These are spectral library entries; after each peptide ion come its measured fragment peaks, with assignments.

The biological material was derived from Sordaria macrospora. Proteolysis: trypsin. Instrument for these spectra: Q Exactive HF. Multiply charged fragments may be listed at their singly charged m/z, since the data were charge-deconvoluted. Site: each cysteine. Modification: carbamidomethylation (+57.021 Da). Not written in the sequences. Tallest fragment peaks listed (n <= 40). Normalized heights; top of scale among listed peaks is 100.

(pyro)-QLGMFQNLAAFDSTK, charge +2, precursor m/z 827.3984
pic 337.188 / 100,
pic 120.081 / 54 (imm(F)),
pic 413.187 / 30 (b4),
pic 739.361 / 23 (y7),
pic 668.325 / 21 (y6),
pic 450.222 / 20 (y4),
pic 335.194 / 19 (y3),
pic 966.487 / 16 (y9),
pic 129.103 / 15 (y1-H2O),
pic 597.289 / 15 (y5),
pic 276.135 / 14 (int. FQ),
pic 915.447 / 9 (b8),
pic 147.113 / 8 (y1),
pic 532.263 / 8 (a5),
pic 254.151 / 7 (a3),
pic 852.441 / 6 (y8),
pic 560.252 / 6 (b5),
pic 1077.521 / 6 (y10-NH3),
pic 165.103 / 6,
pic 159.092 / 6,
pic 130.087 / 5 (y1-NH3),
pic 136.076 / 5,
pic 410.202 / 5,
pic 1241.625 / 5 (y11),
pic 390.182 / 4,
pic 225.125 / 4 (b2),
pic 197.131 / 4 (a2),
pic 303.150 / 4,
pic 1362.990 / 4,
pic 174.802 / 4,
pic 119.331 / 4,
pic 248.159 / 4 (y2),
pic 1336.654 / 3,
pic 206.813 / 3
Match probability: 99%